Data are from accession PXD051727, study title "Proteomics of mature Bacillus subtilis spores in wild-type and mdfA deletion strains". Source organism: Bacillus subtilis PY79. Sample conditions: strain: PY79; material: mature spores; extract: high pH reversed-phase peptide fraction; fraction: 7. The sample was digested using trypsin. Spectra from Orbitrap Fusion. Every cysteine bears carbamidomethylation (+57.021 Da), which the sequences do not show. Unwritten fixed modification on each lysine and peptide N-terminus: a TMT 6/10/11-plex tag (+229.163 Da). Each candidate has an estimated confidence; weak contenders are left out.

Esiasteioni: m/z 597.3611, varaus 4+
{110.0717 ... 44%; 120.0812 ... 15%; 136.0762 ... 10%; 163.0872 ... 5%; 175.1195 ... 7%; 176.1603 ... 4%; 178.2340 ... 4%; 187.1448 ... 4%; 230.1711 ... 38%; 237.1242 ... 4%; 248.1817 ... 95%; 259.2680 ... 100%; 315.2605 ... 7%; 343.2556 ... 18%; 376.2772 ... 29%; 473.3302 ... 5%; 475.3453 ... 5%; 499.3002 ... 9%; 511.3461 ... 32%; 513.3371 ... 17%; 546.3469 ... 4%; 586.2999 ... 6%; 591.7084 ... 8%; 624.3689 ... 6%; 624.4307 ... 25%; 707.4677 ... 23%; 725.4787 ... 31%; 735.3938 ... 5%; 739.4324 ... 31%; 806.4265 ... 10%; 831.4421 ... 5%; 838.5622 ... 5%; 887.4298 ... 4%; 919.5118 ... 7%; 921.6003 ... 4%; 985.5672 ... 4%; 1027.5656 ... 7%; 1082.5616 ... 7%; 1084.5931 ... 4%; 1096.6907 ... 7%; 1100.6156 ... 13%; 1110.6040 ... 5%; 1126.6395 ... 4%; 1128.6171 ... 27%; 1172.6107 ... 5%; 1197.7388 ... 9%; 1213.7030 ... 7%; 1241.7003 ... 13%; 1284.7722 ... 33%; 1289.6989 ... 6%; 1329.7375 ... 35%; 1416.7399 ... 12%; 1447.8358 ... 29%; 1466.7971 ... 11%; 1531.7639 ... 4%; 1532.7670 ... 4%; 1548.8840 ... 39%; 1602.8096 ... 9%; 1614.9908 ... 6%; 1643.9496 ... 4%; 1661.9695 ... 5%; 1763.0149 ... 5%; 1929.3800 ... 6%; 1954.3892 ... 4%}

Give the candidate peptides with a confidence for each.
1. LPAITLTYSTKPEHK - 99%

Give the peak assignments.
y1 = 376.28, y2 = 513.34, y4 = 739.43, y5 = 1096.69, y6 = 1197.74, y7 = 1284.77, y8 = 1447.84, y9 = 1548.88, y10 = 1661.97, y11 = 1763.01, b1 = 343.26, b3 = 511.35, b4 = 624.43, b5 = 725.48, b6 = 838.56, y3-H2O = 624.37, y10-H2O = 1643.95, b5-H2O = 707.47, b7-H2O = 921.60, a1 = 315.26, internal STK = 546.35, imm. H = 110.07, imm. Y = 136.08, tag ion = 230.17